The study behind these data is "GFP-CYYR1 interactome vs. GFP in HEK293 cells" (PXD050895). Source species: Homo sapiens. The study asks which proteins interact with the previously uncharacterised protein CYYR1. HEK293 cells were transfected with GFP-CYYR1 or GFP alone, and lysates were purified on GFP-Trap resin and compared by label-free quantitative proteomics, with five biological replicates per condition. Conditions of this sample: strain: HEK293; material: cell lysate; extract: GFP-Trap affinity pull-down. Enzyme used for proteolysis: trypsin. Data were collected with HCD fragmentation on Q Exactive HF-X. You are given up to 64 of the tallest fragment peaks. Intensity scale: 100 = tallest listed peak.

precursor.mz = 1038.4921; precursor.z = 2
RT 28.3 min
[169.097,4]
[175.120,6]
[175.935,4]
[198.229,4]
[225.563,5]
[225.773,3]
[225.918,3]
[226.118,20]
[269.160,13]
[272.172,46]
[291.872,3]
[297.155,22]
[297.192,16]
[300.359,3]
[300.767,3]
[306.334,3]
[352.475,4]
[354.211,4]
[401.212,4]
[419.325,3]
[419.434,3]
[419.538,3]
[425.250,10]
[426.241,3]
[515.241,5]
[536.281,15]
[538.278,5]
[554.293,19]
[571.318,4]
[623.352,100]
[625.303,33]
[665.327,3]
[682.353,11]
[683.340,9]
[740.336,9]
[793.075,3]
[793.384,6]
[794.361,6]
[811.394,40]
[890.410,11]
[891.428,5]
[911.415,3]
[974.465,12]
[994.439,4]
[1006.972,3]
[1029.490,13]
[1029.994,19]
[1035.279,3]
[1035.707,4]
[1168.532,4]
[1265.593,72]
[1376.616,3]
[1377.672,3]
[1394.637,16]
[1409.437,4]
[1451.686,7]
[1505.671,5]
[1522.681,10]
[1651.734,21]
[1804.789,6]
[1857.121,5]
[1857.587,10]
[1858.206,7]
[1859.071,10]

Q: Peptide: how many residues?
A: Peptide length = 19 residues.

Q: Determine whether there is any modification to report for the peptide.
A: No, there is none to report.

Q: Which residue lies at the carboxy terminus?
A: Arginine [R].

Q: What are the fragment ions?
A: 175.120 y1+ | 272.172 y2+ | 401.212 y3+ | 538.278 y4+ | 625.303 y5+ | 740.336 y6+ | 1168.532 y10+ | 1265.593 y11+ | 1394.637 y12+ | 1522.681 y13+ | 1651.734 y14+ | 890.410 y15++ | 974.465 y17++ | 226.118 b3+ | 297.155 b4+ | 425.250 b5+ | 554.293 b6+ | 682.353 b7+ | 811.394 b8+ | 1451.686 b14+ | 1376.616 y12-H2O+ | 1505.671 y13-NH3+ | 536.281 b6-H2O+ | 665.327 b7-NH3+ | 793.384 b8-H2O+ | 794.361 b8-NH3+ | 891.428 b9-NH3+ | 269.160 a4+ | 1029.490 parent-H2O++ | 1029.994 parent-NH3++ | 169.097 int(PA) | 297.192 int(PAK) | 354.211 int(GPAK) | 683.340 int(PAKEQE)

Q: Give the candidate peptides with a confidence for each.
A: AGPAKEQEPMPTVDSHEPR (prob. 99%)